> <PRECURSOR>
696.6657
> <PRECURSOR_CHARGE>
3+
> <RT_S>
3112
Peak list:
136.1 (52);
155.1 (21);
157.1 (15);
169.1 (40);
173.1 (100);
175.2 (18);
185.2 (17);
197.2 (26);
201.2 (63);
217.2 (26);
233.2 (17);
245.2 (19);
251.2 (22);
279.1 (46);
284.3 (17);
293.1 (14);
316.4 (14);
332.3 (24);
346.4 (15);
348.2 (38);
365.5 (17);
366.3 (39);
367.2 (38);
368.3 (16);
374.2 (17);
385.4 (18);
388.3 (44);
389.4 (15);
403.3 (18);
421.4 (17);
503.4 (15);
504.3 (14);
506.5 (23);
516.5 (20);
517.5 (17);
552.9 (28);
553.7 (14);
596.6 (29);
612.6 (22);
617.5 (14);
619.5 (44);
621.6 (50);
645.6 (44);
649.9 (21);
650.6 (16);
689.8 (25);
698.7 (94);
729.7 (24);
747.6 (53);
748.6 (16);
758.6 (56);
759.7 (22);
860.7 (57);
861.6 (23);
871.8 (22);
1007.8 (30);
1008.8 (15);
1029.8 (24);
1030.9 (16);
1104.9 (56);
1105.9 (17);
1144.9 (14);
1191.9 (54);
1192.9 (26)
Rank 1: YN[Deamidated]SMPVPGPN[Deamidated]GTILMETHK
Reliability: high
PTMs: deamidation on N2 and deamidation on N10
Molecular formula: C91H142N22O30S2
Theoretical neutral mass: 2086.9704 Da
Mass error: +2.3 ppm
Intensity explained: 31%
Bond coverage: 11 of 18
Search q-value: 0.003
Peaks accounted for:
m/z 136.1: imm Y
m/z 251.2: a2
m/z 279.1: b2
m/z 284.3: y2
m/z 348.2: b3-H2O
m/z 366.3: b3
m/z 385.4: y3
m/z 621.6: y11^2
m/z 645.6: y5
m/z 649.9: y12^2
m/z 698.7: y13^2
m/z 758.6: y6
m/z 759.7: y6+i
m/z 871.8: y7
m/z 1029.8: y9
m/z 1030.9: y9+i

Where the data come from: The sample was obtained from Sus scrofa domesticus. Sample conditions: strain: Yorkshire; material: seminal plasma extracellular vesicles; extract: ultracentrifugation-isolated vesicles, urea lysis, FASP trypsin digest. Protease for the digest: trypsin. Mass spectrometer Orbitrap Fusion, fragmentation HCD. MS2 resolution: low (0.5 m/z tolerance).